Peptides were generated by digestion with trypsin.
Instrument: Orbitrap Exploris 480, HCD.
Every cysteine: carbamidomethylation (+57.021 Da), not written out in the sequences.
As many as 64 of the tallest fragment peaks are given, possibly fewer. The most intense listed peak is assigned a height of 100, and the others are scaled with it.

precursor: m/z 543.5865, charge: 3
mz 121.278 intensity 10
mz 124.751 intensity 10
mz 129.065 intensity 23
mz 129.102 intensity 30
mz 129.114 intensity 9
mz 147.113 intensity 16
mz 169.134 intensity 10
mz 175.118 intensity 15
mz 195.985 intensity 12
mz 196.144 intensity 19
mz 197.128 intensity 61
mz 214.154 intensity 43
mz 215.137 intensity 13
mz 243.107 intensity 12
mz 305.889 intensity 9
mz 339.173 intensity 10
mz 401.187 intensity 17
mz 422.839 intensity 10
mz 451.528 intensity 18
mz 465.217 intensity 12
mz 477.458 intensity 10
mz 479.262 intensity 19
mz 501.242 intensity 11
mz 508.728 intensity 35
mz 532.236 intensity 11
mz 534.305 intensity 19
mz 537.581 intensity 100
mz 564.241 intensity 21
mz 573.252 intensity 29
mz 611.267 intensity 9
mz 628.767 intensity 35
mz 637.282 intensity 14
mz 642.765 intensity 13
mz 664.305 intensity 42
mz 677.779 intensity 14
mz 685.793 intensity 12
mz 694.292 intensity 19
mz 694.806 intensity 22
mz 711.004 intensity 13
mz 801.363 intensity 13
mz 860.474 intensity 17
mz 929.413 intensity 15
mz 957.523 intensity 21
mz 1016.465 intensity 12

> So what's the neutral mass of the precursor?
Mass (neutral) 1627.738 Da, computed as (m/z − 1.00728) × 3.

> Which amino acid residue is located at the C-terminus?
Arginine, symbol R.

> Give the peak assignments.
m/z 129.065: int GA
m/z 129.114: R immonium
m/z 175.118: y1
m/z 214.154: a2
m/z 243.107: int NQ
m/z 401.187: y6^2
m/z 465.217: y8^2
m/z 508.728: y9^2
m/z 537.581: prec-H2O^3
m/z 564.241: y10-H2O^2
m/z 573.252: y10^2
m/z 628.767: y11-NH3^2
m/z 637.282: y11^2
m/z 664.305: y5
m/z 685.793: y12-NH3^2
m/z 694.292: y12^2
m/z 801.363: y6
m/z 929.413: y8
m/z 1016.465: y9

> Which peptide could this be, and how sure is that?
QINQESGAHCELSR (99%)

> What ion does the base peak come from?
m/z 537.581 = prec-H2O^3; the whole peptide after loss of water.

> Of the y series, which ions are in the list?
y1, y5, y6, y8, y9, y10, y11 and y12.